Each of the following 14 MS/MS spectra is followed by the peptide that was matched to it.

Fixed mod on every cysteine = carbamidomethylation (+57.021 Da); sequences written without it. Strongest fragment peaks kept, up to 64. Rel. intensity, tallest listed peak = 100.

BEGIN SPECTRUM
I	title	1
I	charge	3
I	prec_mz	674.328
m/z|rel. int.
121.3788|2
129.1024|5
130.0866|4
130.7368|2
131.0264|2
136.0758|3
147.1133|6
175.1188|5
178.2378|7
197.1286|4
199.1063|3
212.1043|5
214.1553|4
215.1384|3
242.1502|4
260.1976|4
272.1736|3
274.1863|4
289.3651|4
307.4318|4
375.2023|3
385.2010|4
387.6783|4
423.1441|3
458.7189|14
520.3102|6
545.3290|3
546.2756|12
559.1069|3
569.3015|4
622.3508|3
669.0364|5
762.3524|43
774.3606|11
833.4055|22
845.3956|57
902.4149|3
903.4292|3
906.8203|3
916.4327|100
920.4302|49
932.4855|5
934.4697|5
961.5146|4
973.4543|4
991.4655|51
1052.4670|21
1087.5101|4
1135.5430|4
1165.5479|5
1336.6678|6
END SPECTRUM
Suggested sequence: TRQDMAAAAIASASEWNAR via the M+1 peak, probability 99%
Modified residues: none
Elemental formula: C83H134N28O29S
Calculated mass: 2018.9592 Da
Measured neutral mass: 2019.962 Da (M+1 peak)
Annotation: y1 +R 175.1188; y4 +WNA 546.2756; y6 +SE 762.3524; y7 +A 833.4055; y8 +S 920.4302; y9 +A 991.4655; b7 774.3606; b7++ 387.6783; b8 +A 845.3956; b9 +A 916.4327; b9++ 458.7189; y8-H2O 902.4149; y9-H2O 973.4543; y10-NH3 1087.5101

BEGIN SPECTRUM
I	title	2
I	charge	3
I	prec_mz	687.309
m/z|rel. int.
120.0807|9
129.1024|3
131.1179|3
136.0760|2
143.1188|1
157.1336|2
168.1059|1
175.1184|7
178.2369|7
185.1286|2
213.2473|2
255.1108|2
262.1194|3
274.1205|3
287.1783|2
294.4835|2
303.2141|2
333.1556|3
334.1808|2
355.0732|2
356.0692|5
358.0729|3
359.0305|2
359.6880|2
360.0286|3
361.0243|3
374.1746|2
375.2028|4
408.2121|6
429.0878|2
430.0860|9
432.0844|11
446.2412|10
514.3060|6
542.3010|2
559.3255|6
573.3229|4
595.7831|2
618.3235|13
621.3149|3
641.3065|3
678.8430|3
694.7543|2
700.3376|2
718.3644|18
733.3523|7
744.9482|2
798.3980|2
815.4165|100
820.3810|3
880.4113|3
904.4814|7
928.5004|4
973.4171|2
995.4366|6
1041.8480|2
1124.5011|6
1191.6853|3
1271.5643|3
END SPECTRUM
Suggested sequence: LCEQEKFEDFDSELNR via the M+1 peak, probability 99%
Modified residues: only the fixed ones
Elemental formula: C87H131N23O33S
Calculated mass: 2057.9000 Da
Measured neutral mass: 2058.905 Da (M+1 peak)
Annotation: y1 +R 175.1184; y5 618.3235; y6 +D 733.3523; y7 +F 880.4113; y8 +D 995.4366; y9 +E 1124.5011; y10 +F 1271.5643; y11++ +K 700.3376; y15++ 973.4171; b2 +LC 274.1205; y13-NH3++ 820.3810; imm F 120.0807

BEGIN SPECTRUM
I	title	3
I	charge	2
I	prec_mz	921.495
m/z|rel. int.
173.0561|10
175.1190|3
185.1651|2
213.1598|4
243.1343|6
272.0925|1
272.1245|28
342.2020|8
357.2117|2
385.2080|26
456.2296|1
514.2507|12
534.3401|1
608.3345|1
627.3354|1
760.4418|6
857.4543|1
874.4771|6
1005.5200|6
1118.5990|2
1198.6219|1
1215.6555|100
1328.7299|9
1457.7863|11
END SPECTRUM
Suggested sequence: (+43.01)-EVIELPLMNPELFVR, probability 90%
Modified residues: carbamylation on the N-terminus
Elemental formula: C84H136N20O24S
Calculated mass: 1840.9757 Da
Measured neutral mass: 1840.975 Da
Annotation: y1 +R 175.1190; y4 +LFV 534.3401; y6 +PE 760.4418; y7 +N 874.4771; y8 +M 1005.5200; y9 +L 1118.5990; y10 +P 1215.6555; y10++ 608.3345; y11 +L 1328.7299; y12 +E 1457.7863; b1 +(+43.01)-E 173.0561; b2 +V 272.1245; b3 +I 385.2080; b4 +E 514.2507; b5 +L 627.3354; y7-NH3 857.4543; y10-NH3 1198.6219; a3 357.2117; int. VI-CO 185.1651; int. VI 213.1598; int. IE 243.1343; int. VIE 342.2020; int. PLMN 456.2296

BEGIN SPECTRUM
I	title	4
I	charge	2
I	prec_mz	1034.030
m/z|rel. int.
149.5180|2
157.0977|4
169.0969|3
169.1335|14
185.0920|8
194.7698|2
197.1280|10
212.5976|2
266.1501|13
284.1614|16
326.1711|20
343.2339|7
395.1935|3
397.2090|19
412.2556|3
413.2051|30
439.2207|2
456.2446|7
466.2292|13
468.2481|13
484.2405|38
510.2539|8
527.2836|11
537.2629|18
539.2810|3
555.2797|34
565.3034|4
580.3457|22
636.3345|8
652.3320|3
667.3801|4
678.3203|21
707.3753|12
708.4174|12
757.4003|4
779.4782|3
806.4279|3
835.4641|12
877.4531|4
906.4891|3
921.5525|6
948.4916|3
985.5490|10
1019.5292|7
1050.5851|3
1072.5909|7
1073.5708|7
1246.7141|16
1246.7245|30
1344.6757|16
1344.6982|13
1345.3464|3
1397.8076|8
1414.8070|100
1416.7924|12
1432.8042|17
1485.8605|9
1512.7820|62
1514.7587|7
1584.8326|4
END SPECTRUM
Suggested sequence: SPVEAAPAPVEAAAKPAS(+79.97)PVK, probability 95%
Modified residues: phosphorylation on S18
Elemental formula: C89H148N23O31P
Calculated mass: 2066.0449 Da
Measured neutral mass: 2066.045 Da
Annotation: y3 +PVK 343.2339; y6 +PAS(+79.97) 678.3203; y7 +K 806.4279; y8 +A 877.4531; y9 +A 948.4916; y10 +A 1019.5292; y13 +PVE 1344.6982; y15 +PA 1512.7820; b2 +SP 185.0920; b3 +V 284.1614; b4 +E 413.2051; b5 +A 484.2405; b6 +A 555.2797; b7 +P 652.3320; y4-H3PO4 412.2556; y6-H3PO4 580.3457; y8-H3PO4 779.4782; y10-H3PO4 921.5525; y11-H3PO4 1050.5851; y13-H3PO4 1246.7141; y15-H3PO4 1414.8070; y16-H3PO4 1485.8605; b3-H2O 266.1501; b4-H2O 395.1935; b5-H2O 466.2292; b6-H2O 537.2629; a2 157.0977; a5 456.2446; a6 527.2836; int. AP 169.0969; int. PV-CO 169.1335; int. PV 197.1280; int. PVE 326.1711; int. PVEA 397.2090; int. PVEAA 468.2481; int. PVEAAA 539.2810

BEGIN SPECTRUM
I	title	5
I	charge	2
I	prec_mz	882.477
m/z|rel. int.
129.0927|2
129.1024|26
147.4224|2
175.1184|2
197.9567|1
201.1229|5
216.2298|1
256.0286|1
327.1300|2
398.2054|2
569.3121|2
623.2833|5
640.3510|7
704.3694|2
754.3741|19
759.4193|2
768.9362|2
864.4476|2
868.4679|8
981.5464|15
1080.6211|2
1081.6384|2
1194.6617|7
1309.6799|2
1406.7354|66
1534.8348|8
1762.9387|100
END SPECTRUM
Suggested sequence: DIKPDNVLLDASGHIR via the M+1 peak, probability 99%
Modified residues: none
Elemental formula: C76H127N23O25
Calculated mass: 1761.9373 Da
Measured neutral mass: 1762.939 Da (M+1 peak)
Annotation: y1 +R 175.1184; y5 569.3121; y6 +A 640.3510; y8 +LD 868.4679; y9 +L 981.5464; y10 +V 1080.6211; y11 +N 1194.6617; y12 +D 1309.6799; y13 +P 1406.7354; y14 +K 1534.8348; y14-NH3++ 759.4193; a2 201.1229; p 1762.9387; int. PDN 327.1300

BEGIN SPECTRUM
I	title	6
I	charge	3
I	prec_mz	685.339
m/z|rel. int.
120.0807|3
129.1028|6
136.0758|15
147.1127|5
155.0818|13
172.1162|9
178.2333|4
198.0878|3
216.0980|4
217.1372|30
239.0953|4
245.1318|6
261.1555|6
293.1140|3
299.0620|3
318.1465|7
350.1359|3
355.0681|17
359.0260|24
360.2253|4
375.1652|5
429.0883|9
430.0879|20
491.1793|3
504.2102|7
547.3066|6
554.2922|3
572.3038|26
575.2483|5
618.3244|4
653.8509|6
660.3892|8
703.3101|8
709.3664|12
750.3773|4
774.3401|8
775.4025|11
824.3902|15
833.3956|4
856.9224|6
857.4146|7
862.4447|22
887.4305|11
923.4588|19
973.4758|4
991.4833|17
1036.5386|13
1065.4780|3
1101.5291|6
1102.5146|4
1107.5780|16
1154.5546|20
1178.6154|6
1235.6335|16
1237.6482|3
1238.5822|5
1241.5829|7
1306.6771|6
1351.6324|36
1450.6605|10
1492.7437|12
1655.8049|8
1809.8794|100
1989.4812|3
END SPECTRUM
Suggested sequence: MLPGYGEAGAALVDHPDVNK, probability 99%
Modified residues: none
Elemental formula: C90H140N24O29S
Calculated mass: 2052.9939 Da
Measured neutral mass: 2052.995 Da
Annotation: y1 +K 147.1127; y2 +N 261.1555; y3 +V 360.2253; y5 +PD 572.3038; y6 +H 709.3664; y7 +D 824.3902; y8 +V 923.4588; y9 +L 1036.5386; y10 +A 1107.5780; y10++ 554.2922; y11 +A 1178.6154; y12 +G 1235.6335; y12++ 618.3244; y13 +A 1306.6771; y15 +GE 1492.7437; y16 +Y 1655.8049; y17++ +G 856.9224; y18 +P 1809.8794; b2 +ML 245.1318; y1-H2O 129.1028; a2 217.1372; int. PG 155.0818; int. PGY 318.1465; int. YGE 350.1359; int. PGYG 375.1652; int. PGYGE 504.2102; int. PGYGEA 575.2483; imm Y 136.0758

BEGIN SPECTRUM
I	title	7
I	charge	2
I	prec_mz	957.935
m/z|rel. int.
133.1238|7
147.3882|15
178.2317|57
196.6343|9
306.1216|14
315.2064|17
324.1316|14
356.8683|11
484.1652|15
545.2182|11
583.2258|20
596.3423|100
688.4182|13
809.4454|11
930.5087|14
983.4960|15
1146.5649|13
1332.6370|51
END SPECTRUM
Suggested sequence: EGHCVWYGVCAPPSPAK, probability 90%
Modified residues: only the fixed ones
Elemental formula: C85H123N23O24S2
Calculated mass: 1913.8553 Da
Measured neutral mass: 1913.855 Da
Annotation: y3 +PAK 315.2064; y6 +PPS 596.3423; y10 983.4960; y11 +Y 1146.5649; y12 +W 1332.6370; b3 +EGH 324.1316; b4 +C 484.1652; b5 +V 583.2258; b3-H2O 306.1216

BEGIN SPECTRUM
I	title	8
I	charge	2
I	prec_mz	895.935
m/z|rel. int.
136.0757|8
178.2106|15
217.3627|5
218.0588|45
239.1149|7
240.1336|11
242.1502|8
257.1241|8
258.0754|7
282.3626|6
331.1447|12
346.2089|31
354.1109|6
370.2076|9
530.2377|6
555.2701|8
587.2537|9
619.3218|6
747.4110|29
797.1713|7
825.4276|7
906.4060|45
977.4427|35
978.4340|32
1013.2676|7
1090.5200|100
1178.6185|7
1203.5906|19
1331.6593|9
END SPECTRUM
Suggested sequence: GCIQQILAGDDCIGAAK via the M+1 peak, probability 99%
Modified residues: only the fixed ones
Elemental formula: C73H124N22O26S2
Calculated mass: 1788.8499 Da
Measured neutral mass: 1789.855 Da (M+1 peak)
Annotation: y4 346.2089; y6 +CI 619.3218; y9 +GDD 906.4060; y10 +A 977.4427; y11 +L 1090.5200; y12 +I 1203.5906; y13 +Q 1331.6593; b2 +GC 218.0588; b3 +I 331.1447; b5 +QQ 587.2537; int. IQ 242.1502; int. QQ 257.1241; int. IQQ 370.2076; int. CIQQ 530.2377

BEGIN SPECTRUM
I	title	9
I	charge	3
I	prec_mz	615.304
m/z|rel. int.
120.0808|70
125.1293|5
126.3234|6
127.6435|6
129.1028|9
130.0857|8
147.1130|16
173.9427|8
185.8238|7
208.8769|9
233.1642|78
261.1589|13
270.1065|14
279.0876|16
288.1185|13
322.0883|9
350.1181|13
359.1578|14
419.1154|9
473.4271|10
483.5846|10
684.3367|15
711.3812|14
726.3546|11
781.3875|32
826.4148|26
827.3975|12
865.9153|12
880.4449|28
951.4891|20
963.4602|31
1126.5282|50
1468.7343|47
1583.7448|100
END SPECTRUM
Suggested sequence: LFDTAAVYHN(+0.98)EGHLQK, probability 98%
Modified residues: deamidation on N10
Elemental formula: C83H122N22O26
Calculated mass: 1842.8901 Da
Measured neutral mass: 1842.890 Da
Annotation: y1 +K 147.1130; y6 711.3812; y7 +N(+0.98) 826.4148; y8 +H 963.4602; y9 +Y 1126.5282; y12++ +AAV 684.3367; y13 +T 1468.7343; y14 +D 1583.7448; y15++ +F 865.9153; b2 +LF 261.1589; y1-H2O 129.1028; y1-NH3 130.0857; y13-NH3++ 726.3546; a2 233.1642; int. DTA-H2O 270.1065; int. DTA 288.1185; int. DTAA 359.1578; imm F 120.0808

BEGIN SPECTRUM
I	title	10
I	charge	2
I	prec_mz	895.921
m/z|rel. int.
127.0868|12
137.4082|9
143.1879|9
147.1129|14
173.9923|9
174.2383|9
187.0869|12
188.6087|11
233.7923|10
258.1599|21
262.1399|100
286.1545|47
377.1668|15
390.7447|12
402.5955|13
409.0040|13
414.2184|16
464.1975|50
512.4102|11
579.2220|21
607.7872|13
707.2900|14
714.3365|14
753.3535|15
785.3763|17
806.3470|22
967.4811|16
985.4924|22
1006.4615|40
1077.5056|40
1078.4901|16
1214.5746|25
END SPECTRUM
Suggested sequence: VWAGYHATVVQDSN(+0.98)DK, probability 99%
Modified residues: deamidation on N14
Elemental formula: C79H115N21O27
Calculated mass: 1789.8271 Da
Measured neutral mass: 1789.827 Da
Annotation: y1 +K 147.1129; y2 +D 262.1399; y3 +N(+0.98) 377.1668; y4 +S 464.1975; y5 +D 579.2220; y6 +Q 707.2900; y7 +V 806.3470; y9 +TV 1006.4615; y10 +A 1077.5056; y11 +H 1214.5746; y11++ 607.7872; y14++ +AGY 753.3535; b2 +VW 286.1545; b4 +AG 414.2184; b6 +YH 714.3365; b7 +A 785.3763; b9 +TV 985.4924; b9-H2O 967.4811; a2 258.1599

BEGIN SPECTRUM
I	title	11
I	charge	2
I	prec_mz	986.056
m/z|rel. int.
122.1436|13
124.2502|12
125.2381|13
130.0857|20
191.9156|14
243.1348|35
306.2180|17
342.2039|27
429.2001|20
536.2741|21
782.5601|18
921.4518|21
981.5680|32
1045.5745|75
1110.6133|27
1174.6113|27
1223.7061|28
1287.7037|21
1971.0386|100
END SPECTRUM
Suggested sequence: IEVVNKLEPISVLDM(+15.99)VR via the M+1 peak, probability 85%
Modified residues: oxidation on M15
Elemental formula: C87H152N22O27S
Calculated mass: 1969.0918 Da
Measured neutral mass: 1970.097 Da (M+1 peak)
Annotation: y9 1045.5745; y10 +E 1174.6113; y11 +L 1287.7037; b2 +IE 243.1348; b3 +V 342.2039; y10-CH4SO 1110.6133; y11-CH4SO 1223.7061

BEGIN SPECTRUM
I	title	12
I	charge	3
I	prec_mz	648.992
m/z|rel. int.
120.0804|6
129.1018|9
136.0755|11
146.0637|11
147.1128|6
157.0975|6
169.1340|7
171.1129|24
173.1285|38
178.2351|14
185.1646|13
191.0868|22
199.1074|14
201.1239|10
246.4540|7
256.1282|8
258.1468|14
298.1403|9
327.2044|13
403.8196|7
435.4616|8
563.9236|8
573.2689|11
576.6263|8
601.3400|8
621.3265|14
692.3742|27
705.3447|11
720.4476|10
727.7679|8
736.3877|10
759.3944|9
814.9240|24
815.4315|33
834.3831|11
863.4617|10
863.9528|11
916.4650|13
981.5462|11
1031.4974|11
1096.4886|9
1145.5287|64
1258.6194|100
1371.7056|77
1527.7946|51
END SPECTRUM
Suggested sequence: MSPTGVILNDSHAEVFAR via the M+1 peak, probability 99%
Modified residues: none
Elemental formula: C84H134N24O27S
Calculated mass: 1942.9571 Da
Measured neutral mass: 1943.954 Da (M+1 peak)
Annotation: y6 692.3742; y8 +SH 916.4650; y9 +D 1031.4974; y10 +N 1145.5287; y11 +L 1258.6194; y12 +I 1371.7056; y14 +GV 1527.7946; y15++ +T 814.9240; b6 573.2689; a2 191.0868; int. GV-CO 129.1018; int. GV 157.0975; int. PT-CO 171.1129; int. PT 199.1074; int. PTG 256.1282; int. TGV 258.1468; imm F 120.0804; y15++ iso1 815.4315

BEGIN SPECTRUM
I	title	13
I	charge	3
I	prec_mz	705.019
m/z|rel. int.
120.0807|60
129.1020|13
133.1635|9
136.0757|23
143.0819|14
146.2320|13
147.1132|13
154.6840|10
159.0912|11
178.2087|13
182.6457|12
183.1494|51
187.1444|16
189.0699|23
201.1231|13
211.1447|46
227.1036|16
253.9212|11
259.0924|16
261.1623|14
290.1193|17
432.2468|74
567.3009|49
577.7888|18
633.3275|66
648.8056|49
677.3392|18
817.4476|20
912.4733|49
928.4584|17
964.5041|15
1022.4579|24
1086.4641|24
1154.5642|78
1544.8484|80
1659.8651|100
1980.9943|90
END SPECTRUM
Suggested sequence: MGTYN(+0.98)DRPVIFALSNPTSK via the M+1 peak, probability 90%
Modified residues: deamidation on N5
Elemental formula: C93H146N24O30S
Calculated mass: 2111.0357 Da
Measured neutral mass: 2112.035 Da (M+1 peak)
Annotation: y1 +K 147.1132; y4 +PTS 432.2468; y6 +SN 633.3275; y8 +AL 817.4476; y9 +F 964.5041; y14 1544.8484; y15 +N(+0.98) 1659.8651; y18 +GTY 1980.9943; b2 +MG 189.0699; b3 +T 290.1193; y1-H2O 129.1020; int. LS 201.1231; int. IF 261.1623; imm F 120.0807; imm Y 136.0757

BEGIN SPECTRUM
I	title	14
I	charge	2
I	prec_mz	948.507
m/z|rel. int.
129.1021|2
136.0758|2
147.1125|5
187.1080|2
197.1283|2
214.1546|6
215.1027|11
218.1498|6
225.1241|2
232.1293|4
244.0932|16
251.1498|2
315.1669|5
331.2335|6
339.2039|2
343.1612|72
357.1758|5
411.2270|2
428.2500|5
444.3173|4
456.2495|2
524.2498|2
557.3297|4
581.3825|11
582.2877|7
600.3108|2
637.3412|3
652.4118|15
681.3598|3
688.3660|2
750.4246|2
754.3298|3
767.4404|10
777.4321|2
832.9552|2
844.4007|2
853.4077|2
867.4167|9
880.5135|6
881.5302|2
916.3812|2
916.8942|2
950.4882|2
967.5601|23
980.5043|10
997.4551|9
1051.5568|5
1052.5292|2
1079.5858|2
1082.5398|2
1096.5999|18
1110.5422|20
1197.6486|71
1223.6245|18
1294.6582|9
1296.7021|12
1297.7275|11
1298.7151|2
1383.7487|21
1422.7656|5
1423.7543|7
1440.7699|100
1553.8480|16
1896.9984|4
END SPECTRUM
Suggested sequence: VN(+0.98)QIGSVTESIDAHLLAK, probability 95%
Modified residues: deamidation on N2
Elemental formula: C82H138N22O29
Calculated mass: 1895.0000 Da
Measured neutral mass: 1894.999 Da
Annotation: y1 +K 147.1125; y2 +A 218.1498; y3 +L 331.2335; y4 +L 444.3173; y5 +H 581.3825; y6 +A 652.4118; y7 +D 767.4404; y9 +SI 967.5601; y10 +E 1096.5999; y11 +T 1197.6486; y13 +SV 1383.7487; y14 +G 1440.7699; y15 +I 1553.8480; y15++ 777.4321; b2 +VN(+0.98) 215.1027; b3 +Q 343.1612; b4 +I 456.2495; y1-H2O 129.1021; y14-H2O 1422.7656; y14-NH3 1423.7543; b6-H2O 582.2877; b7-H2O 681.3598; a2 187.1080; a3 315.1669; a4 428.2500; int. N(+0.98)Q 244.0932; int. HL 251.1498; int. N(+0.98)QI 357.1758

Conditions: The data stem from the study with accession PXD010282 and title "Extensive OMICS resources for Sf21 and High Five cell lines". Organisms in this study: Spodoptera frugiperda and Trichoplusia ni. The proteins underwent trypsin digestion. Multiply charged fragments may be listed at their singly charged m/z, since the data were charge-deconvoluted.